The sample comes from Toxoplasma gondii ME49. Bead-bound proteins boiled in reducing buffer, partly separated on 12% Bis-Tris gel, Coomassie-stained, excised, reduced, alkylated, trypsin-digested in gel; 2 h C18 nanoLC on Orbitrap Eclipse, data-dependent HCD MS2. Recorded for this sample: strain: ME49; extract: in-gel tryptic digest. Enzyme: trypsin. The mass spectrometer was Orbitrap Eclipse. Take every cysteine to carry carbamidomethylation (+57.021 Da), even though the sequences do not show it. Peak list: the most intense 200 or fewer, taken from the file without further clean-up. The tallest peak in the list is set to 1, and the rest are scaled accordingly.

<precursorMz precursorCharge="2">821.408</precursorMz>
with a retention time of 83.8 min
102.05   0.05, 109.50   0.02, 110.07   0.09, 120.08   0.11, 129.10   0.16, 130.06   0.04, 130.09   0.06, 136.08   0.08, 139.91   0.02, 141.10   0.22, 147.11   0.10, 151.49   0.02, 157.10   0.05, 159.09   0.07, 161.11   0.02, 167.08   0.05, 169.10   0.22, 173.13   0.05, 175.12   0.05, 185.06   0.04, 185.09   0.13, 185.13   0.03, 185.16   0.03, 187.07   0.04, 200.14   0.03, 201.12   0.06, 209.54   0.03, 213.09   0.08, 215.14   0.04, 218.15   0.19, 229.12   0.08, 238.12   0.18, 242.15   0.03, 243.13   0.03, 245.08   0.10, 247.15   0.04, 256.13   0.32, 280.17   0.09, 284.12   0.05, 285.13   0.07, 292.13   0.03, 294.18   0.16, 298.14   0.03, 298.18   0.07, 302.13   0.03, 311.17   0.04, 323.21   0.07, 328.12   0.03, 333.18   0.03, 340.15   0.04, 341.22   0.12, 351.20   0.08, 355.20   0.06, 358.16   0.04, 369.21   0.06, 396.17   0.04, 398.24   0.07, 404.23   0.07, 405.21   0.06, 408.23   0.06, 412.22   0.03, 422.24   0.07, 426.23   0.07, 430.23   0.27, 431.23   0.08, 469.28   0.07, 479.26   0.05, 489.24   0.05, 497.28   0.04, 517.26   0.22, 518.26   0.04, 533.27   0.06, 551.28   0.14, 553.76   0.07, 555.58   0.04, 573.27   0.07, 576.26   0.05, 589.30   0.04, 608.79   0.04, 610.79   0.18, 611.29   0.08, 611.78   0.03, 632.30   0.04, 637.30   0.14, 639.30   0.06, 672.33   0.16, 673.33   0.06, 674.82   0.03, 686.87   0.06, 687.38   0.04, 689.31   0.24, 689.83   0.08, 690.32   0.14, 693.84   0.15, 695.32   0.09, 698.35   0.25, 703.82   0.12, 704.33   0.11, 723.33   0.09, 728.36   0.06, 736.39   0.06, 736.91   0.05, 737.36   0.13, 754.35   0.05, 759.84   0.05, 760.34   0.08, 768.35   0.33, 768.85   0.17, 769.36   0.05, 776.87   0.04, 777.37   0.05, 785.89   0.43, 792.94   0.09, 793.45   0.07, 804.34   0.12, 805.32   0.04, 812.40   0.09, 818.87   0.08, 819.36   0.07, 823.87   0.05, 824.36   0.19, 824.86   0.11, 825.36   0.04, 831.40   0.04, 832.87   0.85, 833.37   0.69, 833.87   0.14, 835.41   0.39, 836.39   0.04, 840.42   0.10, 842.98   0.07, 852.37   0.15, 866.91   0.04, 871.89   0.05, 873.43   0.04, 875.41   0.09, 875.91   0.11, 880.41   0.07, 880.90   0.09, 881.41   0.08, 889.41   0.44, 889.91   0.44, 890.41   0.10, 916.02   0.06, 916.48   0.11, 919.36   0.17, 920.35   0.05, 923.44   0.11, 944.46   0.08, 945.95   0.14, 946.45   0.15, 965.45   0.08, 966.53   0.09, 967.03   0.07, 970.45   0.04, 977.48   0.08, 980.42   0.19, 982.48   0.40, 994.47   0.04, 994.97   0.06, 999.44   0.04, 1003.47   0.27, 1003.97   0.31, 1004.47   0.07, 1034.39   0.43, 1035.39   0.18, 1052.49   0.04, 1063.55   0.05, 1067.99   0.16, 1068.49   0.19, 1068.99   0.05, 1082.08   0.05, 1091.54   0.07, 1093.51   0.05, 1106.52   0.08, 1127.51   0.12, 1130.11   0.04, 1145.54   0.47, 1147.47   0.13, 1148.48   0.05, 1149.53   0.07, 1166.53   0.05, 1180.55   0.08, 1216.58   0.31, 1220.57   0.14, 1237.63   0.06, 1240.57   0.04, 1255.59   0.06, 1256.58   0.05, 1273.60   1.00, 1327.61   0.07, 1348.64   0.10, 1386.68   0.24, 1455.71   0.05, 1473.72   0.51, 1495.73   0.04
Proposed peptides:
1. APSLGAYFHFEQFK [99%]
Mods: none
Theoretical neutral mass: 1640.7987 Da
Bonds covered: 13 of 13
Source protein: Microtubule-binding protein (TGME49_249990, A0A125YQ73)
Order taken from the database: none
Marked peaks:
y10: 1273.60
y12: 1473.72
y8: 1145.54
y13 2+: 785.89
y7: 982.48
y6: 835.41
b3: 256.13
y9: 1216.58
y5: 698.35
y11: 1386.68
b2: 169.10
a2: 141.10
b11 2+: 610.79
b3-H2O: 238.12
y1-H2O: 129.10
y2: 294.18
y11 2+: 693.84
b11: 1220.57
y10 2+: 637.30
y4: 551.28
PS internal: 185.09
y12 2+: 737.36
a4: 341.22
Imm-F: 120.08
y1: 147.11
b12: 1348.64
precursor-H2O 2+: 812.40
PSL-H2O internal: 280.17
Imm-H: 110.07
y7-NH3: 965.45
b4-H2O: 351.20
b11 2+ isotope: 611.29
b9: 944.46
Imm-Y: 136.08
y8 2+: 573.27
y3: 422.24
FH internal: 285.13
a6: 469.28
b5: 426.23
a5: 398.24
y3-H2O: 404.23
PSL internal: 298.18
y12-H2O 2+: 728.36
y10-H2O: 1255.59
y1-NH3: 130.09
y4-H2O: 533.27
PSLG internal: 355.20
b4: 369.21
SL internal: 201.12
y3-NH3: 405.21
b5-H2O: 408.23
PS-CO internal: 157.10
PS-H2O internal: 167.08
b6-H2O: 479.26
Imm-E: 102.05
y12-H2O: 1455.71
y10-H2O isotope: 1256.58
y13-NH3 2+: 777.37
SL-CO internal: 173.13
y9 2+: 608.79
b6: 497.28
b12 2+: 674.82
GAY internal: 292.13
LGA internal: 242.15
Probable second peptide in the scan: RKEEEPAHENWEELLDELDDDGDSPDAK (4+), giving y2 218.15, y4 430.23, y5 517.26, b5 672.33, y7 689.31, y8 804.34, b7 840.42, y9 919.36, b8 977.48, y10 1034.39, b9 1106.52, y11 1147.47